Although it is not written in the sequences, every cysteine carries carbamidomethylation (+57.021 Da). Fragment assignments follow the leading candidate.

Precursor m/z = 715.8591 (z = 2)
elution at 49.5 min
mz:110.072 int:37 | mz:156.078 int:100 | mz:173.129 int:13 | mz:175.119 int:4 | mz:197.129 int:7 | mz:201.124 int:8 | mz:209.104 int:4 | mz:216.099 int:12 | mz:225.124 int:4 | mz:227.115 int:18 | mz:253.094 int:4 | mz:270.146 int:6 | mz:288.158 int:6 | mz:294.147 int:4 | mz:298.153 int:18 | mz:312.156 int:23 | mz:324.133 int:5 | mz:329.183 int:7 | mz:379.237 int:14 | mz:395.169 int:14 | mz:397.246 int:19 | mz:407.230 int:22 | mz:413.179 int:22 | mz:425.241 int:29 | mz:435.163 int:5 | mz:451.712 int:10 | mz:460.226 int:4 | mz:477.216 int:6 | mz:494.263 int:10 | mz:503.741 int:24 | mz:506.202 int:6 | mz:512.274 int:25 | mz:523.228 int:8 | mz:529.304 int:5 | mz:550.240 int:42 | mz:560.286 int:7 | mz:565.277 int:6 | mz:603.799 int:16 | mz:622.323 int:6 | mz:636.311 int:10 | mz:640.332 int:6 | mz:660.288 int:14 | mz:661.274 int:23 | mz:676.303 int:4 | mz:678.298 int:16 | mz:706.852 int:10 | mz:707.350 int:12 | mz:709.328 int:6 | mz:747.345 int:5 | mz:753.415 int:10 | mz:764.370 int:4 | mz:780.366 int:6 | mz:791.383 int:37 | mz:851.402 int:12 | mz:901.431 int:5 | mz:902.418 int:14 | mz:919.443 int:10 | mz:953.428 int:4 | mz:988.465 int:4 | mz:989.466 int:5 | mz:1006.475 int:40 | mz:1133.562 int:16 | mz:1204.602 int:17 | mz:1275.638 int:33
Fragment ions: 156.078 [y1], 227.115 [y2], 298.153 [y3], 413.179 [y4], 550.240 [y5], 678.298 [y6], 791.383 [y7], 919.443 [y8], 460.226 [y8(2+)], 1006.475 [y9], 503.741 [y9(2+)], 560.286 [y10(2+)], 603.799 [y11(2+)], 225.124 [b2], 312.156 [b3], 425.241 [b4], 512.274 [b5], 640.332 [b6], 753.415 [b7], 1133.562 [b10], 1204.602 [b11], 1275.638 [b12], 209.104 [y2-H2O], 395.169 [y4-H2O], 660.288 [y6-H2O], 661.274 [y6-NH3], 901.431 [y8-H2O], 902.418 [y8-NH3], 451.712 [y8-NH3(2+)], 988.465 [y9-H2O], 294.147 [b3-H2O], 407.230 [b4-H2O], 494.263 [b5-H2O], 622.323 [b6-H2O], 197.129 [a2], 397.246 [a4], 706.852 [p-H2O(2+)], 707.350 [p-NH3(2+)], 173.129 [int IS-CO], 201.124 [int IS], 216.099 [int SQ], 253.094 [int HD], 270.146 [int SLS-H2O], 288.158 [int SLS], 324.133 [int HDA], 329.183 [int LSQ], 110.072 [imm H]
Best match: [Gln->pyro-Glu]-QISLSQLQHDAAH, almost certain, 99%
Mods: cyclisation to pyroglutamate on the N-terminus | Chemical formula: C61H95N19O21 | Calculated mass: 1429.6950 Da | Mass error: +6.0 ppm | Source protein: Disintegrin and metalloproteinase domain-containing protein 21 (ADAM21, Q9UKJ8) | Residues: 284-296

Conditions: The sample comes from Homo sapiens. Method used for fragmentation: HCD.